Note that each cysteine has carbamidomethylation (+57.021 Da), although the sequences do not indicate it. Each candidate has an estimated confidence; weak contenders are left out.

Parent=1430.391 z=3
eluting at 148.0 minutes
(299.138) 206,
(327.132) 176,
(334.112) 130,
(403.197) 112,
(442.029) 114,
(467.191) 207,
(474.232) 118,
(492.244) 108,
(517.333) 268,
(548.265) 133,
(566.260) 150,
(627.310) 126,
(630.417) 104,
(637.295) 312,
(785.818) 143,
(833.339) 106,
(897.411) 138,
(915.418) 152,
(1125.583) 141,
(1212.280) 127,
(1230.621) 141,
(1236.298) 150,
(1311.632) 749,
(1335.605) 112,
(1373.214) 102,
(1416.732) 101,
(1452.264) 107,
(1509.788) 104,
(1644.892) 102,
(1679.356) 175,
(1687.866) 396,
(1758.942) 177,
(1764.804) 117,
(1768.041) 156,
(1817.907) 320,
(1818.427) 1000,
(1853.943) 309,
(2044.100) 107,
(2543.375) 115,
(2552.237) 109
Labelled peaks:
a2: 299.138
b2: 327.132
b4-H2O: 467.191
y5: 517.333
b5-H2O: 566.260
y6: 630.417
b6-H2O: 637.295
b8-H2O: 897.411
b8: 915.418
y15: 1644.892
y32-NH3^2+: 1679.356
y32^2+: 1687.866
y16: 1758.942
b33-H2O^2+: 1764.804
y34^2+: 1817.907
y19: 2044.100
Top hit: YYGTVAPYPNFNASSDASVLQTAINSKDVEEDVIISVLAK [60%]
Precursor neutral mass: 4288.151 Da

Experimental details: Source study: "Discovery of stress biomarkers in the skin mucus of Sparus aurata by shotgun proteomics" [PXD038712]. Species sampled: Sparus aurata. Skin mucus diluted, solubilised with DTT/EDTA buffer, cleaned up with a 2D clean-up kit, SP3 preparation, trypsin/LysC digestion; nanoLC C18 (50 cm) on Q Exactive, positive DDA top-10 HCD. enzyme=trypsin. Acquisition was done on Q Exactive.